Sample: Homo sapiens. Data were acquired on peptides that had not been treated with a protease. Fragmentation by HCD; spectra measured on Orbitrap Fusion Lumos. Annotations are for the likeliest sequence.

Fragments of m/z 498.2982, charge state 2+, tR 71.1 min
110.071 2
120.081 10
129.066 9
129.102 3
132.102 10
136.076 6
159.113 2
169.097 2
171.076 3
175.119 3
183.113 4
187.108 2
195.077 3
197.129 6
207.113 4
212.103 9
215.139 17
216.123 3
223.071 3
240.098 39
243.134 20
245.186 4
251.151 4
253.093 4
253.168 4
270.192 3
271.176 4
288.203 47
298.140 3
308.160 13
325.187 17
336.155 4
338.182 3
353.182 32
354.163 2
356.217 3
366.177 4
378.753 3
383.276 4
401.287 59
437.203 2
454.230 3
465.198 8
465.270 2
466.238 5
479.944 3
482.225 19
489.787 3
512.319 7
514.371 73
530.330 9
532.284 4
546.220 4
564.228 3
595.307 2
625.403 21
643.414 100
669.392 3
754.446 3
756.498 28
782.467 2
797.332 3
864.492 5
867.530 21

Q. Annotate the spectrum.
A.
132.102 → y1 +L
288.203 → y2 +R
401.287 → y3 +I
514.371 → y4 +L
643.414 → y5 +E
756.498 → y6 +L
378.753 → y6^2
240.098 → b2 +(pyro)-QQ
353.182 → b3 +L
482.225 → b4 +E
595.307 → b5 +L
864.492 → b7 +IR
270.192 → y2-H2O
271.176 → y2-NH3
383.276 → y3-H2O
625.403 → y5-H2O
867.530 → y7-NH3
223.071 → b2-NH3
336.155 → b3-NH3
465.198 → b4-NH3
212.103 → a2
325.187 → a3
454.230 → a4
489.787 → precursor-NH3^2
215.139 → internal-LE-CO
243.134 → internal-LE
356.217 → internal-LEL
512.319 → internal-ELIR

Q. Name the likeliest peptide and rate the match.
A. (pyro)-QQLELIRL
Confidence in the match: 99%
Runners-up: none

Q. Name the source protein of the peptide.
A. Centrosomal protein of 85 kDa (CEP85, Q6P2H3), residues 288 to 295.

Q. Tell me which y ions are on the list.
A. y1, y2, y3, y4, y5 and y6.